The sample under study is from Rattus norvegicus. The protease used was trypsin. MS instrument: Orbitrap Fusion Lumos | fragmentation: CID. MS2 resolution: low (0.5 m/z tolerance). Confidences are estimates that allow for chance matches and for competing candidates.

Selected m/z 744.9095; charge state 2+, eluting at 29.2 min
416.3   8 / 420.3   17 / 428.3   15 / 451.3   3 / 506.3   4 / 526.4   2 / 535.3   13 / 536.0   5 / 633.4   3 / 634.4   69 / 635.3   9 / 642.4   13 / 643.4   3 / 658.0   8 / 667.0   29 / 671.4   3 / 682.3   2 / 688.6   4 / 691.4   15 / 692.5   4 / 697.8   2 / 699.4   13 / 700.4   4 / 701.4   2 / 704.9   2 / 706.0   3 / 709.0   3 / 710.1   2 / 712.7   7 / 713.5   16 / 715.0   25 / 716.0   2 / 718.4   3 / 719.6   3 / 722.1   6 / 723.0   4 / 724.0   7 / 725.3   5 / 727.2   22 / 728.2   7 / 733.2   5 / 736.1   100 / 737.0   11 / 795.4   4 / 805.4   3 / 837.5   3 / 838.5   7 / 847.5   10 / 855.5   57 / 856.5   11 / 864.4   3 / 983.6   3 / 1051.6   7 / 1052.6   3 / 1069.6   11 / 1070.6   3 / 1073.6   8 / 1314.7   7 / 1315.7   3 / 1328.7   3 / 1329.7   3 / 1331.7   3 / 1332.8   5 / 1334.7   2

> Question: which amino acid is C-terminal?
Arginine, written R.

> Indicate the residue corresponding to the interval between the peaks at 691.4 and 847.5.
The residue matching the gap of 156.1 is arginine (R), residue mass 156.1.

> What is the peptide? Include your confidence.
[TMTpro]-DVDGRPEIQR (99%)

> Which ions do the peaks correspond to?
y3 (416.3) | b1 (420.3) | y7++ (428.3) | y9++ (535.3) | b3 (634.4) | b3 isotope (635.3) | y5 (642.4) | y5 isotope (643.4) | b4 (691.4) | b4 isotope (692.5) | p-H2O++ (736.1) | y7-H2O (837.5) | y7-NH3 (838.5) | b5 (847.5) | y7 (855.5) | y7 isotope (856.5) | y9-H2O (1051.6) | y9 (1069.6) | y9 isotope (1070.6) | b7 (1073.6) | b9 (1314.7) | b9 isotope (1315.7)

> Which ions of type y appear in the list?
y3, y5, y7 and y9.

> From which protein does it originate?
CKLF-like MARVEL transmembrane domain containing 4 (Cmtm4, A0ABK0L8K2), residues 196 to 205.

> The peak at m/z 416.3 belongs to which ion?
The signal at m/z 416.3 is annotated y3: the last 3 residues (IQR), charge 1+.